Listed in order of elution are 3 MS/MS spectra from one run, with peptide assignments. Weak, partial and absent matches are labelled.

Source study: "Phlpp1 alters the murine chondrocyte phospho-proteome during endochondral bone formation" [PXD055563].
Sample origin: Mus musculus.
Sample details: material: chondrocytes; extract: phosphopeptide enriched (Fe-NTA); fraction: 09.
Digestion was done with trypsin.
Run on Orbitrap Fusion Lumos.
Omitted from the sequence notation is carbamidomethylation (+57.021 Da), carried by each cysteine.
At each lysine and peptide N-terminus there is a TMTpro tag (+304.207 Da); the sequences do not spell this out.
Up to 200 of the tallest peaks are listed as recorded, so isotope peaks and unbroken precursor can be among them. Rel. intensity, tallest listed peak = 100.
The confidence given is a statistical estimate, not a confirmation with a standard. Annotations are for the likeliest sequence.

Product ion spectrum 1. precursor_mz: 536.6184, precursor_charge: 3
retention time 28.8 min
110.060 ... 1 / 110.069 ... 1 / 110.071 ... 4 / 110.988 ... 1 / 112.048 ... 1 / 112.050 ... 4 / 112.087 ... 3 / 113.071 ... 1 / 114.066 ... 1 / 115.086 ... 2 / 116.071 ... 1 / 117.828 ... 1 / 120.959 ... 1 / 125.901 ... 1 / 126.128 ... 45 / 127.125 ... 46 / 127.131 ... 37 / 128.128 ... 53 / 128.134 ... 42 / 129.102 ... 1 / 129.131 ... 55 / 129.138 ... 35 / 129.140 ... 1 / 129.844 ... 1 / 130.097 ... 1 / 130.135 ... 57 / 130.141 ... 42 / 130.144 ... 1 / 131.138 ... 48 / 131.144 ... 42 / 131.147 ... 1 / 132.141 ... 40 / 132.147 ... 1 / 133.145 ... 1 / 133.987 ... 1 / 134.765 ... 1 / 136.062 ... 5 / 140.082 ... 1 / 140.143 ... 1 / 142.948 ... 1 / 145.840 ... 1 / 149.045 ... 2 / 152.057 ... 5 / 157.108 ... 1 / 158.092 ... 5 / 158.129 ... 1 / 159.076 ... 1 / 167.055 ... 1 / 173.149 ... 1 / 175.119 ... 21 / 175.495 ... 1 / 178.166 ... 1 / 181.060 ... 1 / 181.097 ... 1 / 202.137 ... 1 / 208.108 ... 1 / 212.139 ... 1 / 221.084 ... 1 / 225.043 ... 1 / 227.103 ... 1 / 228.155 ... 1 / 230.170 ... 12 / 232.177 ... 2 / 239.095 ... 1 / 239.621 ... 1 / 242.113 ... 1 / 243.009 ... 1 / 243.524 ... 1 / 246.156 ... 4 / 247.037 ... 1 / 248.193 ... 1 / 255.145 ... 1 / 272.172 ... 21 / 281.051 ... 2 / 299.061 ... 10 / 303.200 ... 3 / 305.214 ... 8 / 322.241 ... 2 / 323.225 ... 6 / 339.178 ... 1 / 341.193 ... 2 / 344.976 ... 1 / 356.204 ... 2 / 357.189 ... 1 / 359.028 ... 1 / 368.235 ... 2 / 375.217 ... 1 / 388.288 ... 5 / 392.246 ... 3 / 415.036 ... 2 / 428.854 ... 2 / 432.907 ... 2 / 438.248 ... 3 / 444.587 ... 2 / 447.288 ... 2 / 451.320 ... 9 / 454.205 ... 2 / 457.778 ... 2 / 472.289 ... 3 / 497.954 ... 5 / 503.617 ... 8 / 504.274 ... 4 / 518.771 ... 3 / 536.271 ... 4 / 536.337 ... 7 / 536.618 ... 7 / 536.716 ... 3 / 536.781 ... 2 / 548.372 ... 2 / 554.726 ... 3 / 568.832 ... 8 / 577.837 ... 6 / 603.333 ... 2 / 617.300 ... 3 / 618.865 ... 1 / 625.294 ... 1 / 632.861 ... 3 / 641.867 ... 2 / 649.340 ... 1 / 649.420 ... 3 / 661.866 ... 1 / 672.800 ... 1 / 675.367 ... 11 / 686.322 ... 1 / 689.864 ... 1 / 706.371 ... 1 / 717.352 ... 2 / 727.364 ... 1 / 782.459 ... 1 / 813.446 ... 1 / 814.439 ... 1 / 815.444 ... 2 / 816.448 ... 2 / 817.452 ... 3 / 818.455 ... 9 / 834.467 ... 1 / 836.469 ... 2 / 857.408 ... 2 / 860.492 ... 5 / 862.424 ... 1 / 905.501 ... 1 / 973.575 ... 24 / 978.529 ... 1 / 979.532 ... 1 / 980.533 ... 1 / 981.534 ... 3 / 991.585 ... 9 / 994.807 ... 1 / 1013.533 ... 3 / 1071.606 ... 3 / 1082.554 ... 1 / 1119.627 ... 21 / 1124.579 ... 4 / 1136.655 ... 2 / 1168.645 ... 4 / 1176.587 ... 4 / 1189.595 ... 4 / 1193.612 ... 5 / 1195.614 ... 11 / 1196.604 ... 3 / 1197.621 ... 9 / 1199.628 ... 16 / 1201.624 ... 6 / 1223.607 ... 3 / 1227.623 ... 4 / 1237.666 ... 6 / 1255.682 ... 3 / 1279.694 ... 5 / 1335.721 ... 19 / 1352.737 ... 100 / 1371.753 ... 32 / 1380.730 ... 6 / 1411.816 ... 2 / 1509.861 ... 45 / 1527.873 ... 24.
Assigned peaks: y1 at 175.12, y2 at 246.16, y5 at 617.30, b1 at 392.25, y1-H2O at 157.11, y1-NH3 at 158.09, y3-H2O at 356.20, y3-NH3 at 357.19, y6-H3PO4 at 686.32, b3-H3PO4^2 at 447.29, b5-H3PO4 at 1136.66, b5-H3PO4^2 at 568.83, b6-H3PO4^2 at 632.86, precursor^3 at 536.62, R-NH3 immonium at 112.09, whole tag at 305.21, reporter ion at 126.13, reporter ion at 127.13, reporter ion at 127.13, reporter ion at 128.13, reporter ion at 128.13, reporter ion at 129.13, reporter ion at 129.14, reporter ion at 129.14, reporter ion at 130.14, reporter ion at 130.14, reporter ion at 130.14, reporter ion at 131.14, reporter ion at 131.14, reporter ion at 131.15, reporter ion at 132.14, reporter ion at 132.15, reporter ion at 133.15
Putative peptide: SKS(+79.97)QDQAR (strong, 90%)
Chemical formula: C51[13C]14H113N16[15N]4O24P
Neutral mass: 1606.833 Da
Residues whose order the peaks leave open: K2-S3, Q4-Q6

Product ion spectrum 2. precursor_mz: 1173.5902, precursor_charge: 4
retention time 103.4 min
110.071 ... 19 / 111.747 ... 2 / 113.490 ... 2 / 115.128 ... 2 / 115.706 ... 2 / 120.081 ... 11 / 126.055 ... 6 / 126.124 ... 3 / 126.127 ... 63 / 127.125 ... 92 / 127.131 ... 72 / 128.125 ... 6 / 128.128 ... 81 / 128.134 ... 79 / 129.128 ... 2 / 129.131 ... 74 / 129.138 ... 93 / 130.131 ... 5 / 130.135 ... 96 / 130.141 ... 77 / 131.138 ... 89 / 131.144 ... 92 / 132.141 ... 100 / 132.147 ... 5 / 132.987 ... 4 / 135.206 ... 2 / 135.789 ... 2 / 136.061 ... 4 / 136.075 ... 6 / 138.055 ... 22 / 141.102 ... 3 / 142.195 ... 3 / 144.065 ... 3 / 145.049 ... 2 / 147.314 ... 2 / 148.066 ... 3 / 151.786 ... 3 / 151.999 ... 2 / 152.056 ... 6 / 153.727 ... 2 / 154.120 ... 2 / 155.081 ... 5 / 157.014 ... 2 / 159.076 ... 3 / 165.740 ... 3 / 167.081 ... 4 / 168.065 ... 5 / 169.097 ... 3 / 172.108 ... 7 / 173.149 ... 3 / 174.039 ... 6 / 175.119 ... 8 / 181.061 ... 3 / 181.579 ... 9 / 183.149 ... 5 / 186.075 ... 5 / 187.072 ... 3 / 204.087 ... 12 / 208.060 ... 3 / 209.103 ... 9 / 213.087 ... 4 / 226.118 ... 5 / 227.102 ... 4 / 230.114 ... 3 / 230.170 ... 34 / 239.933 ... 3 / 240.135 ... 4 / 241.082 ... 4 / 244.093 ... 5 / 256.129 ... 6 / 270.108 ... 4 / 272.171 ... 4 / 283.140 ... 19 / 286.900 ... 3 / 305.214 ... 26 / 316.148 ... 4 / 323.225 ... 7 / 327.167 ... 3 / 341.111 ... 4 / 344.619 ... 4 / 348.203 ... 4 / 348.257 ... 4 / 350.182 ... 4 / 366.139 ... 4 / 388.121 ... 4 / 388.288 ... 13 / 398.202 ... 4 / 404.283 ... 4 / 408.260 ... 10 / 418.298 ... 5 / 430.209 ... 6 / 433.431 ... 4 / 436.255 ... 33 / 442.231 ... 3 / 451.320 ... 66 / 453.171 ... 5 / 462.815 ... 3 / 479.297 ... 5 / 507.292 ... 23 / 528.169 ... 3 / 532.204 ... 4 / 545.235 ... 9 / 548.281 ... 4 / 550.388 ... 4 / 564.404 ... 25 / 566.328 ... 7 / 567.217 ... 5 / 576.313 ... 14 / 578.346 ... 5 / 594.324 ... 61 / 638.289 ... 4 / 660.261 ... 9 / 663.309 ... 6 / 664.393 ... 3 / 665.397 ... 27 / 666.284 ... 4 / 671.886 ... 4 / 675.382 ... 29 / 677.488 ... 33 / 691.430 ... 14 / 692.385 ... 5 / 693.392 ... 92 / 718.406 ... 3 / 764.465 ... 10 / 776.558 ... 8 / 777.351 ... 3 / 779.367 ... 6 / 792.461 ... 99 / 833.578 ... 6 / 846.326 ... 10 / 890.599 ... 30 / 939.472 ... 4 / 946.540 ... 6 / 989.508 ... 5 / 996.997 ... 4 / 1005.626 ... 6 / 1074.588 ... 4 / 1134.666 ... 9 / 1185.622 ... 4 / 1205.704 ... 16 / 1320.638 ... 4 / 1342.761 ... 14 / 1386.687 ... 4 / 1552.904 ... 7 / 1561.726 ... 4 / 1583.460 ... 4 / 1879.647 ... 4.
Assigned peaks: y1 at 451.32, y2 at 564.40, y3 at 677.49, y4 at 776.56, y5 at 833.58, y6 at 890.60, y7 at 1005.63, y8 at 1134.67, y9 at 1205.70, y10 at 1342.76, y10^2 at 671.89, y12 at 1552.90, b1 at 436.26, b2 at 507.29, b3 at 594.32, b4 at 693.39, b5 at 792.46, b7 at 946.54, b8 at 1074.59, b3-H2O at 576.31, b4-H2O at 675.38, a1 at 408.26, a2 at 479.30, a3 at 566.33, a4 at 665.40, a5 at 764.47, internal-PG at 155.08, internal-AS at 159.08, internal-DA at 187.07, internal-HA at 209.10, internal-QP at 226.12, internal-EN at 244.09, internal-PGQ at 283.14, internal-PIH at 348.20, internal-PGQF at 430.21, internal-HAED at 453.17, internal-PGQFD at 545.24, internal-PIHAE at 548.28, internal-PGQFDD at 660.26, internal-PIHAED at 663.31, H immonium at 110.07, F immonium at 120.08, whole tag at 305.21, reporter ion at 126.12, reporter ion at 126.13, reporter ion at 127.13, reporter ion at 127.13, reporter ion at 128.13, reporter ion at 128.13, reporter ion at 128.13, reporter ion at 129.13, reporter ion at 129.13, reporter ion at 129.14, reporter ion at 130.13, reporter ion at 130.14, reporter ion at 130.14, reporter ion at 131.14, reporter ion at 131.14, reporter ion at 132.14, reporter ion at 132.15
Putative peptide: MASVVPGQFDDADS(+79.97)SDSENKELQPIHAEDGGVLLK (very weak, 35%); or MASVVPGQFDDADSS(+79.97)DSENKELQPIHAEDGGVLLK (very weak, 30%); or MASVVPGQFDDADSSDS(+79.97)ENKELQPIHAEDGGVLLK (very weak, 30%)
Species: Mus musculus
Neutral mass: 4690.332 Da

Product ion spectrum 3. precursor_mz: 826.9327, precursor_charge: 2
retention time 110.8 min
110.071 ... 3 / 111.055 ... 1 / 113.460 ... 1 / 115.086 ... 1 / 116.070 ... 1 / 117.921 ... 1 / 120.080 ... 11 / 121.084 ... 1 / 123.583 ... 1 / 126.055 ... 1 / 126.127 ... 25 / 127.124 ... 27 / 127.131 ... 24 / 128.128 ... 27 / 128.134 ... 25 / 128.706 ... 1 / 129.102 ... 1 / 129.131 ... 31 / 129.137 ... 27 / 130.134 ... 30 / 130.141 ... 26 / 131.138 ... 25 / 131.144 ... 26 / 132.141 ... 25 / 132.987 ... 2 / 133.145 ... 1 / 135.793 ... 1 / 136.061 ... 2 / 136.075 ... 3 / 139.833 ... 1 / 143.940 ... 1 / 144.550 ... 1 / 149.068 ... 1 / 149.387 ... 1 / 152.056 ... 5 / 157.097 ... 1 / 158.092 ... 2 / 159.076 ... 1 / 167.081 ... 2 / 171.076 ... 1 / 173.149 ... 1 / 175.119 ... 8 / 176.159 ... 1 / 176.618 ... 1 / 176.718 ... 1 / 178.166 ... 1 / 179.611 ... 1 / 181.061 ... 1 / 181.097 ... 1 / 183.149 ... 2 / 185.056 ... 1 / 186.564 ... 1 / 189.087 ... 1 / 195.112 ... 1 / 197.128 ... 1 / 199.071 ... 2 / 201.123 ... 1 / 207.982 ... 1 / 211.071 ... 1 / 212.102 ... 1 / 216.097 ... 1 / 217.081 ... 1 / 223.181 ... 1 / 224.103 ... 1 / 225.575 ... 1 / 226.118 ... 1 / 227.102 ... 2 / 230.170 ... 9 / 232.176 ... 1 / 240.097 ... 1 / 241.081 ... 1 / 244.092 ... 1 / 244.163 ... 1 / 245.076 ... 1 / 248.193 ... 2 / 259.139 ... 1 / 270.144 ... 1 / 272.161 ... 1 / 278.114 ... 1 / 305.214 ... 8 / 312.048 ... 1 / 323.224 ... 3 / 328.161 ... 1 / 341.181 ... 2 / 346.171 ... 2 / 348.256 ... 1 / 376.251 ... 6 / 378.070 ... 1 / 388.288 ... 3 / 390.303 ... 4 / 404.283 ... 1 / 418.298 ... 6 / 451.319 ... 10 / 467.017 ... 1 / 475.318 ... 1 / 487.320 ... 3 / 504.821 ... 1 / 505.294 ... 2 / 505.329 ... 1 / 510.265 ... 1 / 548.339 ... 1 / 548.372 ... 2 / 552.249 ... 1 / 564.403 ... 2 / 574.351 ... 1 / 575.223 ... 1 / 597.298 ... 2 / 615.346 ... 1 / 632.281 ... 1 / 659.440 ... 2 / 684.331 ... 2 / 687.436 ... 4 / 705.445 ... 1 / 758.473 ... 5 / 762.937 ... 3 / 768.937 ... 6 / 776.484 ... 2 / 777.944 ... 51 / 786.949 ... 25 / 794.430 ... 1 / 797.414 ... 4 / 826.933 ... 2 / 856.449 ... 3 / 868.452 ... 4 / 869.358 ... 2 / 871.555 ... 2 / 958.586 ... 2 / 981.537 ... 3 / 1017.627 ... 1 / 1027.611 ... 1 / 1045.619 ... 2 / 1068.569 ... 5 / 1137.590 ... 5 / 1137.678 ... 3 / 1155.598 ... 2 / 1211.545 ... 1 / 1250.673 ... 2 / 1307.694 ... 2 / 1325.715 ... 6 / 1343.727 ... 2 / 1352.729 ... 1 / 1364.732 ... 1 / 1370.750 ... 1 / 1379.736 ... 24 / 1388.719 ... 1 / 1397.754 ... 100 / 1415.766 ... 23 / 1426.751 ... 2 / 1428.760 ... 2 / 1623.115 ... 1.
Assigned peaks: y1 at 175.12, y4 at 510.27, y5 at 597.30, y6 at 684.33, y7 at 797.41, y8 at 868.45, y9 at 981.54, y10 at 1068.57, b1 at 418.30, b5 at 856.45, y1-NH3 at 158.09, y2-NH3 at 259.14, y3-NH3 at 346.17, y11-H3PO4 at 1137.59, b2-H3PO4 at 487.32, b3-H3PO4 at 574.35, b4-H3PO4 at 687.44, b5-H3PO4 at 758.47, b6-H3PO4 at 871.56, b7-H3PO4 at 958.59, b8-H3PO4 at 1045.62, a1 at 390.30, precursor-H3PO4^2 at 777.94, precursor^2 at 826.93, internal-SLA at 272.16, F immonium at 120.08, whole tag at 305.21, reporter ion at 126.13, reporter ion at 127.12, reporter ion at 127.13, reporter ion at 128.13, reporter ion at 128.13, reporter ion at 129.13, reporter ion at 129.14, reporter ion at 130.13, reporter ion at 130.14, reporter ion at 131.14, reporter ion at 131.14, reporter ion at 132.14, reporter ion at 133.15, F immonium isotope at 121.08
Putative peptide: LS(+79.97)SLALSSFSTR (moderate, 75%); or LSS(+79.97)LALSSFSTR (very weak, 25%)
Species: Mus musculus
Neutral mass: 1651.851 Da